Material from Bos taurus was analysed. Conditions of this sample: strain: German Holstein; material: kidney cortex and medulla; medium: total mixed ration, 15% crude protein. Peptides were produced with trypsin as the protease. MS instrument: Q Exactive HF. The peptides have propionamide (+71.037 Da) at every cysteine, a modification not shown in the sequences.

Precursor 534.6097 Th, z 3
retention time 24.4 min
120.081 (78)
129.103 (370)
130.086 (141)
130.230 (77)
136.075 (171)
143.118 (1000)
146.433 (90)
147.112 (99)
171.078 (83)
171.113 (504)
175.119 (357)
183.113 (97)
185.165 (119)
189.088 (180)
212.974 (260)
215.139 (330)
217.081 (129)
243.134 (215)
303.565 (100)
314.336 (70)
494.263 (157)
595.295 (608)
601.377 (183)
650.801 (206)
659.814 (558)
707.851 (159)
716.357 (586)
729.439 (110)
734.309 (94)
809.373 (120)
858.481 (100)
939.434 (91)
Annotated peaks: 175.119 = y1 +R; 601.377 = y5; 729.439 = y6 +Q; 858.481 = y7 +E; 494.263 = y8^2 +E; 595.295 = y10^2 +SD; 659.814 = y11^2 +E; 716.357 = y12^2 +L; 171.113 = b2 +AV; 650.801 = y11-H2O^2; 707.851 = y12-NH3^2; 143.118 = a2; 189.088 = int. ES-CO; 215.139 = int. LE-CO; 217.081 = int. ES; 243.134 = int. LE
Best hit: AVLESDEEQGQKLR
Estimated confidence: almost certain, 99%
Other candidates: none found
Modified residues: none | Chemical formula: C66H112N20O26 | Calculated mass: 1600.8057 Da | Mass error: +1.0 ppm | Bonds covered: 8 of 13 | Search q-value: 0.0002 | Neutral mass: 1600.807 Da | Residues whose order the peaks leave open: A1-V2, S5-D6, G10-L13